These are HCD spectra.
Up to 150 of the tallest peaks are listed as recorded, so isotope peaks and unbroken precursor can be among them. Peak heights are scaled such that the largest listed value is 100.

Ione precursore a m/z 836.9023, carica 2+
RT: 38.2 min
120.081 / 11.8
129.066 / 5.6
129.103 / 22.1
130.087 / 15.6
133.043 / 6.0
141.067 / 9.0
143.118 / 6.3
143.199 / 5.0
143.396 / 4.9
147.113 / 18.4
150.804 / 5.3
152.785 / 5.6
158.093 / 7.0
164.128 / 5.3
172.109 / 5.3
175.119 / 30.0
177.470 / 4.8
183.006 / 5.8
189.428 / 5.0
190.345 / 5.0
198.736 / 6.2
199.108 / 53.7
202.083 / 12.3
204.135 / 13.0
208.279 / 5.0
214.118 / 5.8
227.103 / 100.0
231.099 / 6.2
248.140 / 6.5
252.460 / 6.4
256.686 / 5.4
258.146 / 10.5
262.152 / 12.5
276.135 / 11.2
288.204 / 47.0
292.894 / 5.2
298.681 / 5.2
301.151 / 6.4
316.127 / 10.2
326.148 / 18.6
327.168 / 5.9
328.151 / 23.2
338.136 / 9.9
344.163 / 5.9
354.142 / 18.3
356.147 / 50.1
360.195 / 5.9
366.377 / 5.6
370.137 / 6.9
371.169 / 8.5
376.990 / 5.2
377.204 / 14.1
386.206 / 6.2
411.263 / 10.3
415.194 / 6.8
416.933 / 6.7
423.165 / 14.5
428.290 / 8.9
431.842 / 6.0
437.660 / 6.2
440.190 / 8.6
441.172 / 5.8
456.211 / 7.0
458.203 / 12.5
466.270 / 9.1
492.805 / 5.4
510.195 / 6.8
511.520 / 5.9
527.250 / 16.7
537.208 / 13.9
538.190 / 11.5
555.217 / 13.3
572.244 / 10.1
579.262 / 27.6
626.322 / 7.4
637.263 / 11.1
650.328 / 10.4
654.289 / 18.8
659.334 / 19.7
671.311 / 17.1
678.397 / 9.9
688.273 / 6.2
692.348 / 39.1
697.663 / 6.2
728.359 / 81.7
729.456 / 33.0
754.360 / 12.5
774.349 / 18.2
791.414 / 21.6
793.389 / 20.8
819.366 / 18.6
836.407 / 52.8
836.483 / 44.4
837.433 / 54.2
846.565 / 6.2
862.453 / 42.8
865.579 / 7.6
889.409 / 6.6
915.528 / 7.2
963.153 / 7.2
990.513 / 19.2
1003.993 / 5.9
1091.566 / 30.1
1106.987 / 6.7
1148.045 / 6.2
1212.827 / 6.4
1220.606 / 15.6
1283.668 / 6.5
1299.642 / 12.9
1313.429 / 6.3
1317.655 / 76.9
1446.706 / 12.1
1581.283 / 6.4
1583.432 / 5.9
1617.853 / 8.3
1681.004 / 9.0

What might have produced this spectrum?
PEEPETQAVLSDTEK
Probability correct: 0.99

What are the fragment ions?
129.103 y1-H2O, 130.087 y1-NH3, 147.113 y1, 199.108 a2, 227.103 b2, 231.099 int ET, 258.146 y2-H2O, 301.151 int TQA, 328.151 a3, 338.136 b3-H2O, 356.147 b3, 377.204 y3, 456.211 int PETQ, 527.250 int PETQA, 579.262 y5, 650.328 y12-H2O²⁺, 659.334 y12²⁺, 692.348 y6, 791.414 y7, 862.453 y8, 990.513 y9, 1091.566 y10, 1220.606 y11, 1299.642 y12-H2O, 1317.655 y12, 1446.706 y13

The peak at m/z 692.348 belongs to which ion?
The ion at m/z 692.348 is y6, corresponding to the last 6 residues (LSDTEK), charge 1+.

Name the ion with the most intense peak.
m/z 227.103 represents b2, namely the first 2 residues (PE), charge 1+.